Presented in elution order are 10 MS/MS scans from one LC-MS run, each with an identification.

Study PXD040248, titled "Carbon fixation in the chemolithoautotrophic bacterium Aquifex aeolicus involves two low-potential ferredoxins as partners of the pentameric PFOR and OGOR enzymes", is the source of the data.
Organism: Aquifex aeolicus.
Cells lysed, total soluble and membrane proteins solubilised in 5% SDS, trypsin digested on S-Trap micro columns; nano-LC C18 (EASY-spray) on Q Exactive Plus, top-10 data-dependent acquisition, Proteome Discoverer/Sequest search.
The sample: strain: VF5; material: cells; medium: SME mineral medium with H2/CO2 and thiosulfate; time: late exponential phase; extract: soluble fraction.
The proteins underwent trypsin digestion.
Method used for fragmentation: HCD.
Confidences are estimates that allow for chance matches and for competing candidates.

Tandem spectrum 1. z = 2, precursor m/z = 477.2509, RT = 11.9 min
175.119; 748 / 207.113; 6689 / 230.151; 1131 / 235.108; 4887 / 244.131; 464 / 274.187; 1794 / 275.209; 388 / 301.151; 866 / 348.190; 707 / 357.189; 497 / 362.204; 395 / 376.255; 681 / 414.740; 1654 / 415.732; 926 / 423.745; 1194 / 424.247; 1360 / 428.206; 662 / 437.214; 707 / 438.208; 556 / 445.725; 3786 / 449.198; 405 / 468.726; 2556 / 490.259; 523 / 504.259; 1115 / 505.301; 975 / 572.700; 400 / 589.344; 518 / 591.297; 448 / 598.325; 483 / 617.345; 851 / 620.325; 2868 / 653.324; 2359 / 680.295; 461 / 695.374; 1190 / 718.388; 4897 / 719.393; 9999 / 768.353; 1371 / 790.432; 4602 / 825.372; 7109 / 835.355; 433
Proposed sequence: YAVDETKK
Chance of being right: 99%
Intensity explained: 44%
Interpreted peaks:
175.119; 748 ? / 207.113; 6689 a(2) / 230.151; 1131 internal-TK / 235.108; 4887 b(2) / 244.131; 464 ? / 274.187; 1794 ? / 275.209; 388 y(2) / 301.151; 866 ? / 348.190; 707 ? / 357.189; 497 ? / 362.204; 395 ? / 376.255; 681 y(3) / 414.740; 1654 ? / 415.732; 926 ? / 423.745; 1194 ? / 424.247; 1360 ? / 428.206; 662 ? / 437.214; 707 ? / 438.208; 556 ? / 445.725; 3786 ? / 449.198; 405 b(4) / 468.726; 2556 ? / 490.259; 523 ? / 504.259; 1115 ? / 505.301; 975 y(4) / 572.700; 400 ? / 589.344; 518 ? / 591.297; 448 ? / 598.325; 483 ? / 617.345; 851 ? / 620.325; 2868 y(5) / 653.324; 2359 ? / 680.295; 461 ? / 695.374; 1190 ? / 718.388; 4897 ? / 719.393; 9999 y(6) / 768.353; 1371 ? / 790.432; 4602 y(7) / 825.372; 7109 ? / 835.355; 433 ?
Probably co-isolated: KGDYSEVR, 2+, precursor 477.24. Ions: y(1) 175.119, y(2) 274.187, b(3) 301.151, y(4) 490.259, y(5) 653.324, y(6) 768.353, y(7) 825.372

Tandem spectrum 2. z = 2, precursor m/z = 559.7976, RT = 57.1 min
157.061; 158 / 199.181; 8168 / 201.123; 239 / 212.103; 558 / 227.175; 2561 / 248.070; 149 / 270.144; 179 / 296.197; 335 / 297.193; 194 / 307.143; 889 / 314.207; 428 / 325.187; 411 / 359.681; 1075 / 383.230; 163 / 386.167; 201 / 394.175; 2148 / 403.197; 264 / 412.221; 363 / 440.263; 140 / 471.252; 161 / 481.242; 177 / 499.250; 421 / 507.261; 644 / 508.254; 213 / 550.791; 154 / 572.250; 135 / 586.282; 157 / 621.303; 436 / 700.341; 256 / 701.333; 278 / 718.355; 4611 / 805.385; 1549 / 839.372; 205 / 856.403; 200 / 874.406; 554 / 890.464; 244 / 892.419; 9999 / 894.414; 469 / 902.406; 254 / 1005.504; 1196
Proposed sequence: LLSSPNISC(cam)K
Chance of being right: 99%
Intensity explained: 92%
Interpreted peaks:
157.061; 158 ? / 199.181; 8168 a(2) / 201.123; 239 internal-LS / 212.103; 558 internal-PN / 227.175; 2561 b(2) / 248.070; 149 internal-SC(cam) / 270.144; 179 ? / 296.197; 335 b(3)-H2O / 297.193; 194 ? / 307.143; 889 y(2) / 314.207; 428 b(3) / 325.187; 411 internal-PNI / 359.681; 1075 y(6)++ / 383.230; 163 b(4)-H2O / 386.167; 201 internal-SSPN / 394.175; 2148 y(3) / 403.197; 264 y(7)++ / 412.221; 363 internal-SPNI / 440.263; 140 ? / 471.252; 161 ? / 481.242; 177 ? / 499.250; 421 ? / 507.261; 644 y(4) / 508.254; 213 ? / 550.791; 154 prec-H2O++ / 572.250; 135 internal-PNISC(cam) / 586.282; 157 ? / 621.303; 436 y(5) / 700.341; 256 y(6)-H2O / 701.333; 278 y(6)-NH3 / 718.355; 4611 y(6) / 805.385; 1549 y(7) / 839.372; 205 ? / 856.403; 200 ? / 874.406; 554 y(8)-H2O / 890.464; 244 ? / 892.419; 9999 y(8) / 894.414; 469 ? / 902.406; 254 ? / 1005.504; 1196 y(9)

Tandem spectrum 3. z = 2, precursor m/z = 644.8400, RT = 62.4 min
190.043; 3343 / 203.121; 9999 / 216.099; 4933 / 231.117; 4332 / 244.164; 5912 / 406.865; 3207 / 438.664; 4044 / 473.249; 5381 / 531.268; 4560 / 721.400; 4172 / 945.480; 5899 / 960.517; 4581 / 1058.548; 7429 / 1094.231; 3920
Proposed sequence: MVISHSLNYPK
Chance of being right: 90%
Intensity explained: 60%
Interpreted peaks:
190.043; 3343 ? / 203.121; 9999 a(2) / 216.099; 4933 ? / 231.117; 4332 b(2) / 244.164; 5912 y(2) / 406.865; 3207 ? / 438.664; 4044 ? / 473.249; 5381 y(8)++ / 531.268; 4560 ? / 721.400; 4172 y(6) / 945.480; 5899 y(8) / 960.517; 4581 ? / 1058.548; 7429 y(9) / 1094.231; 3920 ?

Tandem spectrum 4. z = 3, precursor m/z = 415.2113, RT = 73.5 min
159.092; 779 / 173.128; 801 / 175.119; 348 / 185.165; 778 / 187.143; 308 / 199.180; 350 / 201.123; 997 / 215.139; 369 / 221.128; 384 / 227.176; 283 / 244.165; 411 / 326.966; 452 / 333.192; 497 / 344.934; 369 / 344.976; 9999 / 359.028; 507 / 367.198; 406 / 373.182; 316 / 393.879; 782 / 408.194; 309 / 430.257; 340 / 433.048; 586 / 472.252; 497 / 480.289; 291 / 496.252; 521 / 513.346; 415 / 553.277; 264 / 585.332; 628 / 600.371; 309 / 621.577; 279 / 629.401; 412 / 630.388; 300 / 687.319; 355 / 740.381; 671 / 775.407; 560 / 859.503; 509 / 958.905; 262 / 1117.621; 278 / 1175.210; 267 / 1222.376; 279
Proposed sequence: M(ox)EVKPFYWK
Chance of being right: 90%
Intensity explained: 12%
Interpreted peaks:
159.092; 779 immonium W / 173.128; 801 ? / 175.119; 348 ? / 185.165; 778 ? / 187.143; 308 ? / 199.180; 350 ? / 201.123; 997 ? / 215.139; 369 ? / 221.128; 384 ? / 227.176; 283 ? / 244.165; 411 ? / 326.966; 452 ? / 333.192; 497 y(2) / 344.934; 369 ? / 344.976; 9999 ? / 359.028; 507 ? / 367.198; 406 ? / 373.182; 316 ? / 393.879; 782 prec-CH4SO+++ / 408.194; 309 ? / 430.257; 340 ? / 433.048; 586 ? / 472.252; 497 ? / 480.289; 291 ? / 496.252; 521 y(3) / 513.346; 415 ? / 553.277; 264 ? / 585.332; 628 ? / 600.371; 309 ? / 621.577; 279 ? / 629.401; 412 ? / 630.388; 300 ? / 687.319; 355 ? / 740.381; 671 y(5) / 775.407; 560 ? / 859.503; 509 ? / 958.905; 262 ? / 1117.621; 278 ? / 1175.210; 267 ? / 1222.376; 279 ?

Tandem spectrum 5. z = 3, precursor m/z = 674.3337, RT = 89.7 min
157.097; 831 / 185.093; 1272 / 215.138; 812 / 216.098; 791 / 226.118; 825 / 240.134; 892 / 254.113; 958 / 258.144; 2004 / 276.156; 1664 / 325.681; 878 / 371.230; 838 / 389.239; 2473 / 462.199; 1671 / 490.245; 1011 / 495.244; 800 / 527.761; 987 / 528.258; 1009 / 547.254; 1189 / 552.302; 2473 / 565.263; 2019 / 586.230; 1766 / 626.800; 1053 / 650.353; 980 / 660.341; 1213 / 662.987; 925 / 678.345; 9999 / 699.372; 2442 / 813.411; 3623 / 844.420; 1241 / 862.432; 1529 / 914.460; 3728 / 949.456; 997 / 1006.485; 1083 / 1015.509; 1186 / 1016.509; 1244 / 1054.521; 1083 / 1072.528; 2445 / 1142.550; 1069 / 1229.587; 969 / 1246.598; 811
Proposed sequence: GSYKELPSSGTTNFYLEK
Chance of being right: 99%
Intensity explained: 81%
Interpreted peaks:
157.097; 831 internal-PS-CO / 185.093; 1272 internal-PS / 215.138; 812 ? / 216.098; 791 internal-TN / 226.118; 825 ? / 240.134; 892 ? / 254.113; 958 ? / 258.144; 2004 y(2)-H2O / 276.156; 1664 y(2) / 325.681; 878 ? / 371.230; 838 y(3)-H2O / 389.239; 2473 y(3) / 462.199; 1671 ? / 490.245; 1011 ? / 495.244; 800 ? / 527.761; 987 y(9)-H2O++ / 528.258; 1009 y(9)-NH3++ / 547.254; 1189 b(5)-H2O / 552.302; 2473 y(4) / 565.263; 2019 b(5) / 586.230; 1766 ? / 626.800; 1053 ? / 650.353; 980 a(6) / 660.341; 1213 b(6)-H2O / 662.987; 925 ? / 678.345; 9999 b(6) / 699.372; 2442 y(5) / 813.411; 3623 y(6) / 844.420; 1241 b(8)-H2O / 862.432; 1529 b(8) / 914.460; 3728 y(7) / 949.456; 997 b(9) / 1006.485; 1083 b(10) / 1015.509; 1186 y(8) / 1016.509; 1244 y(8) iso1 / 1054.521; 1083 y(9)-H2O / 1072.528; 2445 y(9) / 1142.550; 1069 y(10)-NH3 / 1229.587; 969 ? / 1246.598; 811 y(11)

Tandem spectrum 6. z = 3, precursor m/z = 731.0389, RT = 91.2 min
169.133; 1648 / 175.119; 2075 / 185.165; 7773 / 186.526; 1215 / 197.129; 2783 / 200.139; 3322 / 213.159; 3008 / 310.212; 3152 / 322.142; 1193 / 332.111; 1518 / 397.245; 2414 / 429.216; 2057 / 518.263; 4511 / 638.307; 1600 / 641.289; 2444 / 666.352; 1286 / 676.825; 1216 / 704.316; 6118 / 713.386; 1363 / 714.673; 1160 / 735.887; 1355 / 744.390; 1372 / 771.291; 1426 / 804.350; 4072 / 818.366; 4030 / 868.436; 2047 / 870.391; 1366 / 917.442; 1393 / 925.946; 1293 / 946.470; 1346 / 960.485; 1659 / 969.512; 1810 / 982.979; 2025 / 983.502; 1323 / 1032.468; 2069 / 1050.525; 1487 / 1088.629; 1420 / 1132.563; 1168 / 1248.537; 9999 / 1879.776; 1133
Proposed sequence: NLLDVREEYIKNPSEESR
Chance of being right: 90%
Intensity explained: 29%
Interpreted peaks:
169.133; 1648 ? / 175.119; 2075 y(1) / 185.165; 7773 ? / 186.526; 1215 ? / 197.129; 2783 ? / 200.139; 3322 a(2) / 213.159; 3008 ? / 310.212; 3152 ? / 322.142; 1193 ? / 332.111; 1518 ? / 397.245; 2414 ? / 429.216; 2057 ? / 518.263; 4511 ? / 638.307; 1600 ? / 641.289; 2444 ? / 666.352; 1286 ? / 676.825; 1216 ? / 704.316; 6118 y(6) / 713.386; 1363 ? / 714.673; 1160 ? / 735.887; 1355 b(12)-NH3++ / 744.390; 1372 b(12)++ / 771.291; 1426 ? / 804.350; 4072 ? / 818.366; 4030 y(7) / 868.436; 2047 y(14)++ / 870.391; 1366 ? / 917.442; 1393 y(15)-NH3++ / 925.946; 1293 y(15)++ / 946.470; 1346 y(8) / 960.485; 1659 ? / 969.512; 1810 b(8) / 982.979; 2025 ? / 983.502; 1323 ? / 1032.468; 2069 ? / 1050.525; 1487 ? / 1088.629; 1420 ? / 1132.563; 1168 b(9) / 1248.537; 9999 ? / 1879.776; 1133 ?
Probably co-isolated: VISEDLYSTYDR, 2+, precursor 730.85. Ions: b(2) 213.159, y(5) 641.289, y(6) 804.350, y(8) 1032.468, y(10) 1248.537

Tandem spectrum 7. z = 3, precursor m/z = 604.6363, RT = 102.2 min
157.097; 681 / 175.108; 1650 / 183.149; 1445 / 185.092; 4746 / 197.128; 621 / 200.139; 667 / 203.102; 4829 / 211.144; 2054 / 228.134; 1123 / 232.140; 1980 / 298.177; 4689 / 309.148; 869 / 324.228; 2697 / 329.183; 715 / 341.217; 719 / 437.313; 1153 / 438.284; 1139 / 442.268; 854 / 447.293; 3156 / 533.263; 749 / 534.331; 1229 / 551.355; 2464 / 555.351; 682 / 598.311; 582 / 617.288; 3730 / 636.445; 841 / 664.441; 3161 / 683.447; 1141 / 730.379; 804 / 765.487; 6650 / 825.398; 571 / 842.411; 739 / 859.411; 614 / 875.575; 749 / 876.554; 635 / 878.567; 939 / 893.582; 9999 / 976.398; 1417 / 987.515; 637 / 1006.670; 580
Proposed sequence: KWFDTFKEIPSEER
Chance of being right: 90%
Intensity explained: 12%
Interpreted peaks:
157.097; 681 ? / 175.108; 1650 ? / 183.149; 1445 ? / 185.092; 4746 ? / 197.128; 621 ? / 200.139; 667 ? / 203.102; 4829 ? / 211.144; 2054 ? / 228.134; 1123 ? / 232.140; 1980 ? / 298.177; 4689 ? / 309.148; 869 y(5)++ / 324.228; 2697 ? / 329.183; 715 ? / 341.217; 719 ? / 437.313; 1153 ? / 438.284; 1139 ? / 442.268; 854 ? / 447.293; 3156 ? / 533.263; 749 b(8)-NH3++ / 534.331; 1229 ? / 551.355; 2464 ? / 555.351; 682 ? / 598.311; 582 b(9)++ / 617.288; 3730 y(5) / 636.445; 841 ? / 664.441; 3161 ? / 683.447; 1141 ? / 730.379; 804 y(6) / 765.487; 6650 ? / 825.398; 571 b(6) / 842.411; 739 y(13)++ / 859.411; 614 y(7) / 875.575; 749 ? / 876.554; 635 ? / 878.567; 939 ? / 893.582; 9999 ? / 976.398; 1417 ? / 987.515; 637 y(8) / 1006.670; 580 ?

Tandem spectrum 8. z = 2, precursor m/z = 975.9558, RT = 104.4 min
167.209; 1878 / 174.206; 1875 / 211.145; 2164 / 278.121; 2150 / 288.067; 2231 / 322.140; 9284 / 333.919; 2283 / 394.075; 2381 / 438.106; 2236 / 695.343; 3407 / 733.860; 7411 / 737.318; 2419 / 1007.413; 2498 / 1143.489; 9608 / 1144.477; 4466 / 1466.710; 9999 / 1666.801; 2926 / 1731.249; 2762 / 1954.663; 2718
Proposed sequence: TGYYPLIHC(cam)GTSFGSYK
Chance of being right: 90%
Intensity explained: 56%
Interpreted peaks:
167.209; 1878 ? / 174.206; 1875 ? / 211.145; 2164 internal-PL / 278.121; 2150 ? / 288.067; 2231 ? / 322.140; 9284 b(3) / 333.919; 2283 ? / 394.075; 2381 ? / 438.106; 2236 ? / 695.343; 3407 b(6) / 733.860; 7411 y(13)++ / 737.318; 2419 ? / 1007.413; 2498 ? / 1143.489; 9608 y(10) / 1144.477; 4466 ? / 1466.710; 9999 y(13) / 1666.801; 2926 ? / 1731.249; 2762 ? / 1954.663; 2718 ?

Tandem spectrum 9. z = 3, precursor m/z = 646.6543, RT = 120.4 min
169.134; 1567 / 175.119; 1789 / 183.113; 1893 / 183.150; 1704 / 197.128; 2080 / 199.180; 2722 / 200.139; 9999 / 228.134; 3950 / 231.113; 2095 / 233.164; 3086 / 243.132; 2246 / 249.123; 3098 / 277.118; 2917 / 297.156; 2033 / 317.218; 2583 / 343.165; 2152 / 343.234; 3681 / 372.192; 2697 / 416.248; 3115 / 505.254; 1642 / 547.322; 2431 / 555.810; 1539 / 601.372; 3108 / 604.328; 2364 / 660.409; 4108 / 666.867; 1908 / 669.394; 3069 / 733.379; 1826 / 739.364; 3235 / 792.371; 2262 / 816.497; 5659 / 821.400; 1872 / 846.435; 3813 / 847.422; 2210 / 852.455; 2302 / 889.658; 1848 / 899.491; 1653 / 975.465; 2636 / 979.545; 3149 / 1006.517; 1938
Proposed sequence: EFLIEAM(ox)LENQTSPATK
Chance of being right: 90%
Intensity explained: 19%
Interpreted peaks:
169.134; 1567 ? / 175.119; 1789 ? / 183.113; 1893 ? / 183.150; 1704 ? / 197.128; 2080 ? / 199.180; 2722 ? / 200.139; 9999 ? / 228.134; 3950 ? / 231.113; 2095 ? / 233.164; 3086 ? / 243.132; 2246 ? / 249.123; 3098 a(2) / 277.118; 2917 b(2) / 297.156; 2033 ? / 317.218; 2583 ? / 343.165; 2152 ? / 343.234; 3681 ? / 372.192; 2697 b(3)-H2O / 416.248; 3115 y(4) / 505.254; 1642 ? / 547.322; 2431 ? / 555.810; 1539 ? / 601.372; 3108 ? / 604.328; 2364 y(6) / 660.409; 4108 ? / 666.867; 1908 ? / 669.394; 3069 ? / 733.379; 1826 ? / 739.364; 3235 ? / 792.371; 2262 ? / 816.497; 5659 ? / 821.400; 1872 ? / 846.435; 3813 y(8) / 847.422; 2210 ? / 852.455; 2302 ? / 889.658; 1848 ? / 899.491; 1653 ? / 975.465; 2636 y(9) / 979.545; 3149 ? / 1006.517; 1938 ?

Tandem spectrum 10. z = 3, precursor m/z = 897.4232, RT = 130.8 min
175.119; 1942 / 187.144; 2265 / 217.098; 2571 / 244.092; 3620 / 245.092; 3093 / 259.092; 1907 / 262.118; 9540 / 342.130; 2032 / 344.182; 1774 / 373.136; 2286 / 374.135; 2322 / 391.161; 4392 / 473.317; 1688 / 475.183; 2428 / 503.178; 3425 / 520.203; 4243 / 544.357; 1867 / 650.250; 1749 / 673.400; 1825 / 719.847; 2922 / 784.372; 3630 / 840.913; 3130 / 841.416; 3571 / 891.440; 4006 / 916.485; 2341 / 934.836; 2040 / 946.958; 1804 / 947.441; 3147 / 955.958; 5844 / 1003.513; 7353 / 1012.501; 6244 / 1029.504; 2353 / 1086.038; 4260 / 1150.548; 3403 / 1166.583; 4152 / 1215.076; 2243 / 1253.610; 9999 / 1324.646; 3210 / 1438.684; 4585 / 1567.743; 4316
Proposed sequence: FNEEFIETLENASYSNEEAGKLR
Chance of being right: 99%
Intensity explained: 90%
Interpreted peaks:
175.119; 1942 y(1) / 187.144; 2265 ? / 217.098; 2571 ? / 244.092; 3620 internal-NE / 245.092; 3093 b(2)-NH3 / 259.092; 1907 internal-EE / 262.118; 9540 b(2) / 342.130; 2032 ? / 344.182; 1774 internal-IET / 373.136; 2286 internal-NEE / 374.135; 2322 b(3)-NH3 / 391.161; 4392 b(3) / 473.317; 1688 y(4) / 475.183; 2428 ? / 503.178; 3425 b(4)-NH3 / 520.203; 4243 b(4) / 544.357; 1867 y(5) / 650.250; 1749 b(5)-NH3 / 673.400; 1825 y(6) / 719.847; 2922 y(13)++ / 784.372; 3630 y(14)++ / 840.913; 3130 y(15)++ / 841.416; 3571 y(15)++ iso1 / 891.440; 4006 y(16)++ / 916.485; 2341 y(8) / 934.836; 2040 ? / 946.958; 1804 y(17)-H2O++ / 947.441; 3147 y(17)-NH3++ / 955.958; 5844 y(17)++ / 1003.513; 7353 y(9) / 1012.501; 6244 y(18)++ / 1029.504; 2353 ? / 1086.038; 4260 y(19)++ / 1150.548; 3403 y(20)++ / 1166.583; 4152 y(10) / 1215.076; 2243 y(21)++ / 1253.610; 9999 y(11) / 1324.646; 3210 y(12) / 1438.684; 4585 y(13) / 1567.743; 4316 y(14)